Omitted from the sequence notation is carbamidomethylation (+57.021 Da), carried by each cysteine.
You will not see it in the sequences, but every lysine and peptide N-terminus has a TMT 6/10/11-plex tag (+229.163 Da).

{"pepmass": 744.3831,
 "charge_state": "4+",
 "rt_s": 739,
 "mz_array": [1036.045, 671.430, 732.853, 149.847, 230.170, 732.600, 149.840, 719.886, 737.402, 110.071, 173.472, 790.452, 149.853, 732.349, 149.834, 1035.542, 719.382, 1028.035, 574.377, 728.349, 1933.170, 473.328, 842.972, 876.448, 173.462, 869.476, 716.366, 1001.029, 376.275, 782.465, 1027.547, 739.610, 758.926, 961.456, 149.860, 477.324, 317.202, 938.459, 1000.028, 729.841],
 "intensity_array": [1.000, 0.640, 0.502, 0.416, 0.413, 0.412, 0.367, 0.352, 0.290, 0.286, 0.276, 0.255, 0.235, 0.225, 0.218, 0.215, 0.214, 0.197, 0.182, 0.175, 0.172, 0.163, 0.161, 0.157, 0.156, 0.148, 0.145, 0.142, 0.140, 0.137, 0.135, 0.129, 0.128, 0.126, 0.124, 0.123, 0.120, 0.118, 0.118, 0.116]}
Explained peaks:
Imm-H	110.071
tag ion	230.170
y1+	376.275
y2+	477.324
y3+	574.377
y4+	671.430
b11++	729.841
y11++	758.926
y5-NH3+	782.465
y13++	842.972
b15-H2O++	961.456
Match: QM(+15.99)GM(+15.99)TSQHQPAPQQQHVQPPTK - good, 90%
Modifications: oxidation on M2 and oxidation on M4; Formula: C120[13C]8H206N36[15N]2O39S2; Calculated mass: 2973.4955 Da; Precursor mass error: +2.6 ppm; Share of listed intensity explained: 25%; Cleavages seen: 6 of 21; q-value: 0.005; Source protein: 2,5-diamino-6-ribosylamino-4(3H)-pyrimidinone 5'-phosphate reductase (CTHT_0033310, G0S5K8); Location: 1051-1072; Taxon: Chaetomium thermophilum; Precursor neutral mass: 2973.503 Da

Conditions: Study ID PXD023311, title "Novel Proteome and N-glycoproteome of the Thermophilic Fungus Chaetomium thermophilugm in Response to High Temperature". Taxon: Thermochaetoides thermophila. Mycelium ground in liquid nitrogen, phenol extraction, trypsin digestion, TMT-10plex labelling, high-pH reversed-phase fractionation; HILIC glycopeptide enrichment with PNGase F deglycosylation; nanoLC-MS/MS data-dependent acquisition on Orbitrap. The protease used was trypsin. The fragmentation method was HCD, and the measurements were made on Q Exactive Plus.